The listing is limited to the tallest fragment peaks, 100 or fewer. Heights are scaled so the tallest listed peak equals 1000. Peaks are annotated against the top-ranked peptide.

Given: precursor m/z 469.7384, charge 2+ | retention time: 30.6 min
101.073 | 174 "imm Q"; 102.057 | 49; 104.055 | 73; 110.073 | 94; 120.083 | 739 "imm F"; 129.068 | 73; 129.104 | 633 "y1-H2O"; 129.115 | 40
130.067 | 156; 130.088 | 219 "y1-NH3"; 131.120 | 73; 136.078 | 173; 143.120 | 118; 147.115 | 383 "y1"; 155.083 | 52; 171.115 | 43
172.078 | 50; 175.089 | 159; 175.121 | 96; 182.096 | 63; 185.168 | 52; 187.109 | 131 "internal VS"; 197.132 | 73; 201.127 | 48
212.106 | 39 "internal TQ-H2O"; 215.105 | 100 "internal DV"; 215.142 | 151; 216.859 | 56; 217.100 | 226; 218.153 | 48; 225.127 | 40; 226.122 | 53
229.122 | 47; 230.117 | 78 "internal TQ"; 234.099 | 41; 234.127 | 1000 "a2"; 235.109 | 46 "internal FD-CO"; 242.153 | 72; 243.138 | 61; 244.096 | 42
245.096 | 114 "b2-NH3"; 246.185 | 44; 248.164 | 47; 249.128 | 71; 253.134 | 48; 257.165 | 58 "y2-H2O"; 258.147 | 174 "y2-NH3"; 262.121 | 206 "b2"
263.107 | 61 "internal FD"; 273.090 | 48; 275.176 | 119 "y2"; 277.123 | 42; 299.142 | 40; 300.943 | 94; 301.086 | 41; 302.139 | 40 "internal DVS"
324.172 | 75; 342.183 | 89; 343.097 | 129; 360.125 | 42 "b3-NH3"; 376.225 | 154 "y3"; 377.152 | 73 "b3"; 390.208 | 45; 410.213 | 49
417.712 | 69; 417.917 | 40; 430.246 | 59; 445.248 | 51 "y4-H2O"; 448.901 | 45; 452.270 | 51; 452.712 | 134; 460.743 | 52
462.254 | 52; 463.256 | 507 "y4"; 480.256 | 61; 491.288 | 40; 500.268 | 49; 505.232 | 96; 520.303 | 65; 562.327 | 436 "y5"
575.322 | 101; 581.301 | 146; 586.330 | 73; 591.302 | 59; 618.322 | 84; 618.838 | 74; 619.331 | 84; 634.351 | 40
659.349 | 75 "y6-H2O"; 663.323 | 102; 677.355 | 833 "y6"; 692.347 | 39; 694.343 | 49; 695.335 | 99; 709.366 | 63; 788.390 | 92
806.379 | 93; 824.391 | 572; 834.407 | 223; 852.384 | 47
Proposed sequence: NFDVSTQK - 0.99
Elemental formula: C40H63N11O15 | Monoisotopic mass: 937.4505 Da | Mass error: +12.5 ppm | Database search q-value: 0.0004 | Measured neutral mass: 937.462 Da | Order not fixed by the main ion series: N1-F2

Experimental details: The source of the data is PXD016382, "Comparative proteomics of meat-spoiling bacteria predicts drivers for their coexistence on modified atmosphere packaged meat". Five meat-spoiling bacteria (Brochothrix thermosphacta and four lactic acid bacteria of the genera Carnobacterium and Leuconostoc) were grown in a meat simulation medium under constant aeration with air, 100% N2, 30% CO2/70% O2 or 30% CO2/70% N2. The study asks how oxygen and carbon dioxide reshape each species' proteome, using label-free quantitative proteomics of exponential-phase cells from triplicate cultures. Sample conditions: material: bacterial cells; medium: meat simulation medium; time: exponential growth phase. enzyme=trypsin. Data were collected with HCD fragmentation on Q Exactive HF-X.